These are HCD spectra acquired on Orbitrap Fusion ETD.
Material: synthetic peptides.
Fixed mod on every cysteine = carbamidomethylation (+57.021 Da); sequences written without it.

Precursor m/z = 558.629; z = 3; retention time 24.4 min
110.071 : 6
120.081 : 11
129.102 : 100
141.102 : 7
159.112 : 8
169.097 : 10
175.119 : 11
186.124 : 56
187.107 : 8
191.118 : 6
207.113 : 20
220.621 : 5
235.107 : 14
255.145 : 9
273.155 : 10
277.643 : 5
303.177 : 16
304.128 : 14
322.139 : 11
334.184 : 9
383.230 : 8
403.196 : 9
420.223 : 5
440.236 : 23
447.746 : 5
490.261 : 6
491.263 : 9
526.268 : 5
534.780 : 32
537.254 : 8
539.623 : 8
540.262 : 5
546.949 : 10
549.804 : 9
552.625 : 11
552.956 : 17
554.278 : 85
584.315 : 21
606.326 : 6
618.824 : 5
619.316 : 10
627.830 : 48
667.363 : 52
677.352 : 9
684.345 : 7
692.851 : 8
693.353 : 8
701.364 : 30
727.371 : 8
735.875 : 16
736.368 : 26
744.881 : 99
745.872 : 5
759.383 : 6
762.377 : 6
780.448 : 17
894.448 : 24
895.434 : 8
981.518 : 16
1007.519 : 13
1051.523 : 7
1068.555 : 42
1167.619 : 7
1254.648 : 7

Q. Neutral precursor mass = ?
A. 1672.865 Da [(m/z − 1.00728) × 3].

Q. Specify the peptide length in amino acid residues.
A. Number of residues: 15.

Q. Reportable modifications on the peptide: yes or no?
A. No modifications to list.

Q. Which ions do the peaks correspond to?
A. imm(H) = 110.07 | imm(F) = 120.08 | SV-CO internal = 159.11 | b2-NH3 = 169.10 | y1 = 175.12 | b2 = 186.12 | SV internal = 187.11 | SF-CO internal = 207.11 | y3^2 = 220.62 | SF internal = 235.11 | b3-H2O = 255.15 | b3 = 273.16 | y4^2 = 277.64 | y2 = 303.18 | SFS-H2O internal = 304.13 | SFS internal = 322.14 | y5^2 = 334.18 | b4-NH3 = 403.20 | b4 = 420.22 | y3 = 440.24 | y7^2 = 447.75 | y8^2 = 491.26 | y9-NH3^2 = 526.27 | y9^2 = 534.78 | y4-NH3 = 537.25 | y14^3 = 539.62 | prec-H2O^3 = 552.63 | prec-NH3^3 = 552.96 | y4 = 554.28 | y10^2 = 584.32 | b6 = 606.33 | y11-H2O^2 = 618.82 | y11-NH3^2 = 619.32 | y11^2 = 627.83 | y5 = 667.36 | b13-H2O^2 = 677.35 | y12-NH3^2 = 692.85 | b7 = 693.35 | y12^2 = 701.36 | y13-H2O^2 = 735.88 | y13-NH3^2 = 736.37 | y13^2 = 744.88 | b8-H2O = 762.38 | y6 = 780.45 | y8 = 981.52 | b10 = 1007.52 | y9-NH3 = 1051.52 | y9 = 1068.56 | y10 = 1167.62 | y11 = 1254.65

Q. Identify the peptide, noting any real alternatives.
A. GKSFSVSSNLINHQR - secure, 99%